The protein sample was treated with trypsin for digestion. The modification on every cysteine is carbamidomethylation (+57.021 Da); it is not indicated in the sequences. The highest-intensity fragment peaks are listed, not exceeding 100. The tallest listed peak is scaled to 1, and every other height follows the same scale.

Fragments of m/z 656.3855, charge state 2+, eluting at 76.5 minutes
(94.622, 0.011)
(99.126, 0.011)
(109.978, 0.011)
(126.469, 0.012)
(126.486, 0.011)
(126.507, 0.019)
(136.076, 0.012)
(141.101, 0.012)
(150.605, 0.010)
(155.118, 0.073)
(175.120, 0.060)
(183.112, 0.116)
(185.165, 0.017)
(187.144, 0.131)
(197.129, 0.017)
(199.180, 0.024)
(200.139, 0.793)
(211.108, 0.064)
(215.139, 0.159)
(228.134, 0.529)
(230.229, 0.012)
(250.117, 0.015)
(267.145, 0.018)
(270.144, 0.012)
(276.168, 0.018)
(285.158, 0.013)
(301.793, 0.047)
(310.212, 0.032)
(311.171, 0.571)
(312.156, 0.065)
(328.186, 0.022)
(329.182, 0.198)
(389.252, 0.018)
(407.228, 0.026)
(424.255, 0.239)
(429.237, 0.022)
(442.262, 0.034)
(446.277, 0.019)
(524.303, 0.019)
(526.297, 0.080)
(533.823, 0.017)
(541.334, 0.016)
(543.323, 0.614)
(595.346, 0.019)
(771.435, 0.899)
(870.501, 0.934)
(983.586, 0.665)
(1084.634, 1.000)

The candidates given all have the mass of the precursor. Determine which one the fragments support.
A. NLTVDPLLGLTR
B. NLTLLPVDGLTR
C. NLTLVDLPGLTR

(C)

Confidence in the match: very strong
Fragment matches: 1084.634 y10, 870.501 y8, 771.435 y7, 200.139 a2, 983.586 y9, 543.323 y5, 311.171 b3-H2O, 228.134 b2, 424.255 b4-H2O, 329.182 b3, 215.139 internal-LT, 187.144 internal-LT-CO, 526.297 y5-NH3, 312.156 b3-NH3, 211.108 b2-NH3, 175.120 y1, 442.262 b4, 429.237 internal-TLVD, 328.186 internal-LVD, 446.277 y4, 524.303 b5-NH3, 276.168 y2, 389.252 y3, 197.129 internal-LT-H2O, 533.823 y10-H2O²⁺, 541.334 b5